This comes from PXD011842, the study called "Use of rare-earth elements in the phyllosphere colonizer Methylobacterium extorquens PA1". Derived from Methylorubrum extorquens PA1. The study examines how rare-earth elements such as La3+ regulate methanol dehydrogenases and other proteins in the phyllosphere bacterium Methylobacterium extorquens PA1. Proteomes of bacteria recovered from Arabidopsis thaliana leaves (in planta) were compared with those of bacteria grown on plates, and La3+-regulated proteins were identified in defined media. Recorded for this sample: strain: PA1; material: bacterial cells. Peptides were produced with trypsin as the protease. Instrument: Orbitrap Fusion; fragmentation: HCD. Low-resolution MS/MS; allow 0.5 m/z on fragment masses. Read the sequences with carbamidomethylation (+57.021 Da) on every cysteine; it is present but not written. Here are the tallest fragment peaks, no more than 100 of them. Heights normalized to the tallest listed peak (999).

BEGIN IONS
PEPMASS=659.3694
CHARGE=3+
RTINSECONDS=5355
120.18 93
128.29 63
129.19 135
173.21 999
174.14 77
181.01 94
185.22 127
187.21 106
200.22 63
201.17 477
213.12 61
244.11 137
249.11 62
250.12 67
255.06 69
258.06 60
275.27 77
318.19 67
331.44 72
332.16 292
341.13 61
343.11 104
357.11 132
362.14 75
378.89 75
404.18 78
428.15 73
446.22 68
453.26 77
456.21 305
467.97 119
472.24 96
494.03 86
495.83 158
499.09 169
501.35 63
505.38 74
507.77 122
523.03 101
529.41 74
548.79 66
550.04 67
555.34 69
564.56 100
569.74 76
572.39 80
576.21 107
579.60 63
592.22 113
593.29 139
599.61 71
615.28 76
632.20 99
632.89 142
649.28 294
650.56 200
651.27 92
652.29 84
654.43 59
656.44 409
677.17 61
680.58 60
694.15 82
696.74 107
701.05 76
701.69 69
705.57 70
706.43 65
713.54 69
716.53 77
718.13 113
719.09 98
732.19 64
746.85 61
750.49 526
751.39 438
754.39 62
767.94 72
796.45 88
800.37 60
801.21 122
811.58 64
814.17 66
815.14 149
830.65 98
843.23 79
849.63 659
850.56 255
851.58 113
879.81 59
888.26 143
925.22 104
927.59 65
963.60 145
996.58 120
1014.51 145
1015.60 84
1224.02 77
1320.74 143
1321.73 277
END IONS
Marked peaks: y3 +AGK = 275.27 | y4 +G = 332.16 | y7 +GFL = 649.28 | y8 +T = 750.49 | y9 +V = 849.63 | y13 = 1320.74 | b2 +SL = 201.17 | b6 = 656.44 | b9 +PCT = 1014.51 | b9²⁺ = 507.77 | b10²⁺ +I = 564.56 | y1-H2O = 129.19 | y2-NH3 = 187.21 | b9-H2O = 996.58 | a2 = 173.21 | imm F = 120.18 | y9+i = 850.56 | b9+i = 1015.60
Proposed sequence: SLVDKIPCTIVTGFLGAGK
Chance of being right: 99%
Also possible: nothing close
Formula: C89H150N22O26S
Calculated mass: 1975.0812 Da
Mass error: +2.6 ppm
Intensity explained: 39%
Bond coverage: 8 of 18
From protein: Cobalamin biosynthesis protein CobW (Mchl_1716, B7KTQ2)
Position in protein: 2-20
Species: Methylorubrum extorquens
Precursor neutral mass: 1975.086 Da